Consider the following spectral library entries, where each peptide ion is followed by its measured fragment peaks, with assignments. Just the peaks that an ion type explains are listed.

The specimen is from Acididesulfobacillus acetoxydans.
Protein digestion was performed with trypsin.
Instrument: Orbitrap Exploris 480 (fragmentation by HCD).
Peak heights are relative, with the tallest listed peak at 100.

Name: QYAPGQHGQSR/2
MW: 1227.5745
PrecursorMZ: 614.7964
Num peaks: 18
110.072 82 immonium H
175.120 21 y1+
264.135 19 a2+
274.119 11 b2-H2O+
283.142 11 internal-PGQ
292.131 13 b2+
345.158 18 b3-H2O+
363.168 17 b3+
425.204 10 y8-NH3++
433.717 71 y8++
447.231 15 y4+
469.234 24 y9++
584.290 23 y5+
605.797 62 prec-H2O++
606.290 89 prec-NH3++
769.372 12 y7+
866.423 100 y8+
937.466 41 y9+
Confidence: secure, 99%